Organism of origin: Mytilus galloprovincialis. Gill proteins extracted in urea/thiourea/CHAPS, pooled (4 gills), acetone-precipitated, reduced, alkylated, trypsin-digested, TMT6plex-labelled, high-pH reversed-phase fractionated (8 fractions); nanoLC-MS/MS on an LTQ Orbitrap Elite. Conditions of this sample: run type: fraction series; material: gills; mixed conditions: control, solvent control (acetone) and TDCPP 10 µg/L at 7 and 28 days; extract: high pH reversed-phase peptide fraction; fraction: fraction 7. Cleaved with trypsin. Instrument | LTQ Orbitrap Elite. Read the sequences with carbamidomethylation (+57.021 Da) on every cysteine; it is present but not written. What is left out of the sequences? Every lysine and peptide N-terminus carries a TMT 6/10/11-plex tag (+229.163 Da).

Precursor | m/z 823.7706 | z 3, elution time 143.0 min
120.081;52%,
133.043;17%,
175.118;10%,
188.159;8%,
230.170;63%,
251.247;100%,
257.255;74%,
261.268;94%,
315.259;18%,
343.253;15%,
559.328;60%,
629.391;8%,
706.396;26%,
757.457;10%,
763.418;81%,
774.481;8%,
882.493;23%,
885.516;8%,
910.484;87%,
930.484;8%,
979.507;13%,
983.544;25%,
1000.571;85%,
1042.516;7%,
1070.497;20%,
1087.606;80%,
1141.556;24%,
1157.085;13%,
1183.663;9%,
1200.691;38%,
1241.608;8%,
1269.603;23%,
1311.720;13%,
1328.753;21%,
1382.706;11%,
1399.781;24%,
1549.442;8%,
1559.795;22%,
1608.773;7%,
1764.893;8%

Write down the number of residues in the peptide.
17 amino acid residues.

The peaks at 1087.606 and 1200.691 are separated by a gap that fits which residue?
Observed difference: 113.085. Matching residue: leucine or isoleucine (L/I). Residue mass: 113.084.

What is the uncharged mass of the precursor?
The value is 2468.290 Da, the product of (m/z − 1.00728) and 3.

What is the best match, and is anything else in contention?
LTDFGFCAQLSPEQNKR
Assignment confidence: 0.99

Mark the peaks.
910.484: b6
1000.571: y6
763.418: b5
1087.606: y7
230.170: whole tag
559.328: b3
120.081: Imm-F
1200.691: y8
706.396: b4
983.544: y6-NH3
1141.556: b8
1399.781: y10
1269.603: b9
882.493: a6
1559.795: y11
1328.753: y9
1070.497: b7
315.259: a1
133.043: Imm-C(cam)
343.253: b1
1311.720: y9-NH3
1382.706: b10
175.118: y1
757.457: y4-NH3
1183.663: y8-NH3
774.481: y4
629.391: y3-NH3
1241.608: a9
885.516: y5-H2O
1042.516: a7

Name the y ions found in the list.
y1, y4, y6, y7, y8, y9, y10 and y11.